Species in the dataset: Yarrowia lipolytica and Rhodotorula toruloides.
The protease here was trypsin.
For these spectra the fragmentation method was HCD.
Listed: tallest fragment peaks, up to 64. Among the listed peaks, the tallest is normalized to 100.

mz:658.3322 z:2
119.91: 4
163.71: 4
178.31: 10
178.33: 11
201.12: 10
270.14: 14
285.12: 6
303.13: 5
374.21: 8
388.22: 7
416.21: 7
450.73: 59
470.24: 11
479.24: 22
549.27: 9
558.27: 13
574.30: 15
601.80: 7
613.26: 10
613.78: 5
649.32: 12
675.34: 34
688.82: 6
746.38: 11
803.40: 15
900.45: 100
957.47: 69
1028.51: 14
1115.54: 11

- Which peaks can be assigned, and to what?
  201.12 = b2, 270.14 = b3-H2O, 303.13 = int SSAG, 374.21 = y3, 388.22 = a5, 416.21 = b5, 450.73 = y9++, 470.24 = y10-H2O++, 479.24 = y10++, 549.27 = y12-H2O++, 558.27 = y12++, 574.30 = y5, 601.80 = y13++, 649.32 = p-H2O++, 675.34 = y6, 746.38 = y7, 803.40 = y8, 900.45 = y9, 957.47 = y10, 1028.51 = y11, 1115.54 = y12

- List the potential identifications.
  LSSAGPGATAEAQR
Confidence: 99%